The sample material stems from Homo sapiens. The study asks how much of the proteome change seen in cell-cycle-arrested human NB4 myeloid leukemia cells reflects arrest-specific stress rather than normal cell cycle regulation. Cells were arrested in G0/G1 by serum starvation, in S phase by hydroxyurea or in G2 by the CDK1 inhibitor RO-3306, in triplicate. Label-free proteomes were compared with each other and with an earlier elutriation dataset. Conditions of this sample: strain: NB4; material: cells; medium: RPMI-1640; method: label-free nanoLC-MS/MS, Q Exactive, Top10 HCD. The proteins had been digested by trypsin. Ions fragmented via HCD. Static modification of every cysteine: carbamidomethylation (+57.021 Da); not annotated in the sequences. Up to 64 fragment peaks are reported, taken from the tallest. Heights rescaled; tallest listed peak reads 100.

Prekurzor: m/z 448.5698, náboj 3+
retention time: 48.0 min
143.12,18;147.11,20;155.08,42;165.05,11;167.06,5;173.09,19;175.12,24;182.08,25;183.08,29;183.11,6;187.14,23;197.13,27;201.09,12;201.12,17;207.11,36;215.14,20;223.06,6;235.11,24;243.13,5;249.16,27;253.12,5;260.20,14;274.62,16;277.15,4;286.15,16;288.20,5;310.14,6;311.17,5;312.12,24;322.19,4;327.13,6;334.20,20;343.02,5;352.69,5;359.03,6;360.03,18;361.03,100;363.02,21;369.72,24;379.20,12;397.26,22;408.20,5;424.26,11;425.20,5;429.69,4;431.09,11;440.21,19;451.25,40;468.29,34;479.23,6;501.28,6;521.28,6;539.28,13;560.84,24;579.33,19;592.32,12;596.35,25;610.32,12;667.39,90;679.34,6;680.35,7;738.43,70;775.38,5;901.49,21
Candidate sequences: {"EAQ(deam)LYAAQAHLK": "99%"}
Molecular formula: C60H94N16O19 | Mass error: -0.4 ppm | Protein match: Nuclear autoantigenic sperm protein (NASP, P49321) | Location: 536-547 | Protein's organism: Homo sapiens | Order not shown by the fragments: E1-A2, Q3-L4
Marked peaks:
mz,ion
147.11,y(1) +K
260.20,y(2) +L
397.26,y(3) +H
468.29,y(4) +A
596.35,y(5) +Q
667.39,y(6) +A
334.20,y(6)²⁺
738.43,y(7) +A
369.72,y(7)²⁺
901.49,y(8) +Y
451.25,y(8)²⁺
201.09,b(2) +EA
579.33,y(5)-NH3
183.08,b(2)-H2O
312.12,b(3)-H2O
425.20,b(4)-H2O
173.09,a(2)
207.11,internal YA-CO
215.14,internal Q(deam)L-CO
235.11,internal YA
243.13,internal Q(deam)L
249.16,internal LY-CO
277.15,internal LY
322.19,internal AHL
408.20,internal AQAH